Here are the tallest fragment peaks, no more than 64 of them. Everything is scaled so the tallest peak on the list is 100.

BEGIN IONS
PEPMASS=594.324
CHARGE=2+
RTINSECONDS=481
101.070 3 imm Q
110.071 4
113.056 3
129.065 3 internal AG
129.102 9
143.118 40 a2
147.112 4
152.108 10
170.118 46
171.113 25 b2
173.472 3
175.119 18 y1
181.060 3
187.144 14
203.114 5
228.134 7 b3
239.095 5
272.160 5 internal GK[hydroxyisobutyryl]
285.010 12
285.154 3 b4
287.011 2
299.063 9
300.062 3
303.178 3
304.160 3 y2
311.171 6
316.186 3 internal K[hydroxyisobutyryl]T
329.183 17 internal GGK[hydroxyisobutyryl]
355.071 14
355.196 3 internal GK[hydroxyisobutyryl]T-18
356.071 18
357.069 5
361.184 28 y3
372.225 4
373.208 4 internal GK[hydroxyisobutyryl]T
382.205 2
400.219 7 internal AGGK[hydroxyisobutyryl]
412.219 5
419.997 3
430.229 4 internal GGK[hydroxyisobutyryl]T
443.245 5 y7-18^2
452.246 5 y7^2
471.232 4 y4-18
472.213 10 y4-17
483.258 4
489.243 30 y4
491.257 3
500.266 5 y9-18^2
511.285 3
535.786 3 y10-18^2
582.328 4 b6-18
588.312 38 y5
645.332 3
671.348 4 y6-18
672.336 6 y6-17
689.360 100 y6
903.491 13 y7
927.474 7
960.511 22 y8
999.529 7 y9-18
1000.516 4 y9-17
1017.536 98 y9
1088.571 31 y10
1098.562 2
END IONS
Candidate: VAGGK[hydroxyisobutyryl]TVQGER 0.90
Modified residues: hydroxyisobutyrylation on K5
Theoretical neutral mass: 1186.6306 Da
Share of listed intensity explained: 72%
Bond coverage: 10 of 10
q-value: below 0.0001
Protein match: Threonine--tRNA ligase 2, cytoplasmic (Tars3, Q8BLY2)
Location: 154-164
Observed mass: 1186.633 Da
Residues the ladder does not order: none

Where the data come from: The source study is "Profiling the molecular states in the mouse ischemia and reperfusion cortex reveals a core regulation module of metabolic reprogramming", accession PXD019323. In terms of species, the sample is from Mus musculus. Enzymatic digestion was performed using trypsin. Measured on Q Exactive Plus (HCD).